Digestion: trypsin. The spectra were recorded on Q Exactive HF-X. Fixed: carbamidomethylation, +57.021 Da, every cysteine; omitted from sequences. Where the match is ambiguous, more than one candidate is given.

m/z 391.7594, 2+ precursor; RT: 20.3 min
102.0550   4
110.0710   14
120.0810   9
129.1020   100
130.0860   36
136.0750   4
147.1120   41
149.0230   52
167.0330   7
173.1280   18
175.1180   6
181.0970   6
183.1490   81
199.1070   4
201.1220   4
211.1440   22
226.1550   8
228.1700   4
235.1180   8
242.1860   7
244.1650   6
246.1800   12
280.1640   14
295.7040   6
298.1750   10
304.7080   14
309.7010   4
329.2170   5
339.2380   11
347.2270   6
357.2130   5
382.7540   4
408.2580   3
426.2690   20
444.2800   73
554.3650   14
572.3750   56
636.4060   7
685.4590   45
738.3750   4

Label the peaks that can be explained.
| m/z | ion |
|---|---|
| 129.1020 | y1-H2O |
| 130.0860 | y1-NH3 |
| 147.1120 | y1 |
| 173.1280 | internal TV-CO |
| 181.0970 | internal PT-H2O |
| 183.1490 | a2 |
| 199.1070 | internal PT |
| 201.1220 | internal TV |
| 211.1440 | b2 |
| 226.1550 | internal KP |
| 228.1700 | y2-H2O |
| 242.1860 | internal LK |
| 246.1800 | y2 |
| 280.1640 | internal PTV-H2O |
| 298.1750 | internal PTV |
| 309.7010 | b6-H2O++ |
| 329.2170 | y3-H2O |
| 339.2380 | b3 |
| 347.2270 | y3 |
| 382.7540 | prec-H2O++ |
| 426.2690 | y4-H2O |
| 444.2800 | y4 |
| 554.3650 | y5-H2O |
| 572.3750 | y5 |
| 636.4060 | b6 |
| 685.4590 | y6 |

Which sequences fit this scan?
1. PLKPTVK - 99%

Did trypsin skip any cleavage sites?
No missed sites.

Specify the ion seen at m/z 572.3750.
That's y5 at m/z 572.3750, in other words the last 5 residues (KPTVK), charge 1+.

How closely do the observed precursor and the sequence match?
m/z (calc) = 391.7604; error = -2.5 ppm.

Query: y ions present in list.
y1, y2, y3, y4, y5 and y6.